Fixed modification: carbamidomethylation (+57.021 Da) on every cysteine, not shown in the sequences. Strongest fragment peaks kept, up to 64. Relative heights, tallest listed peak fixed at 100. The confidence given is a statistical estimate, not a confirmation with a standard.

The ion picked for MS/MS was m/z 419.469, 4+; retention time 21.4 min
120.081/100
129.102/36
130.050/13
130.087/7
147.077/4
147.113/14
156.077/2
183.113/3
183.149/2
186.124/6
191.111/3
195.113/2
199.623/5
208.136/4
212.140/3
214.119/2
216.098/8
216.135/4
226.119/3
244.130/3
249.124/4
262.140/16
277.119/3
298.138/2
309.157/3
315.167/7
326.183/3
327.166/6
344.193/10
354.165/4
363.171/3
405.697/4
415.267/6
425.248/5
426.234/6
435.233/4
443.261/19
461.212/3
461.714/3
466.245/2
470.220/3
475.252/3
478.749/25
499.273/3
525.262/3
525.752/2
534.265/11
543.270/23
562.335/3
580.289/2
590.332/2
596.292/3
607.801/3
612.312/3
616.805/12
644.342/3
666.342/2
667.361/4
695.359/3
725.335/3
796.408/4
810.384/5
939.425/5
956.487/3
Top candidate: KSQVFESTRHNVDK
ID confidence: 0.99
Mods: none | Chemical formula: C71H115N23O24 | Explained intensity: 76% | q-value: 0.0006 | Protein: Ankyrin repeat domain-containing protein 17 isoform X1 (LOC113496677, A0A7E5VUF2) | Protein's organism: Trichoplusia ni | Stretches of unproven order: K1-S2, T8-R9, N11-V12
What each peak is: 120.081 imm(F) | 129.102 y1-H2O | 478.749 y8 2+ | 543.270 y9 2+ | 443.261 b4 | 262.140 y2 | 147.113 y1 | 616.805 y10 2+ | 534.265 y9-H2O 2+ | 344.193 b3 | 216.098 internal SQ | 130.087 y1-NH3 | 315.167 internal SQV | 426.234 b4-NH3 | 186.124 internal NV-CO | 327.166 b3-NH3 | 415.267 a4 | 425.248 b4-H2O | 435.233 y7 2+ | 216.135 b2 | 249.124 internal FE-CO | 326.183 b3-H2O | 277.119 internal FE | 244.130 y2-H2O | 562.335 a5 | 475.252 y4 | 612.312 y5 | 956.487 y8 | 607.801 y10-H2O 2+ | 590.332 b5 | 666.342 y11 2+ | 214.119 internal NV

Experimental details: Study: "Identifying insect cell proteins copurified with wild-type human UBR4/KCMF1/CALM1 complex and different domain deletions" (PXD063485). This one is from Trichoplusia ni. Experimental condition: strain: High Five cells; material: purified recombinant human UBR4/KCMF1/CALM1 complex with copurified insect proteins; extract: HisTrap affinity and size-exclusion purification. Proteins were digested with Asp-N. Instrument: Orbitrap Exploris 480; fragmentation: HCD.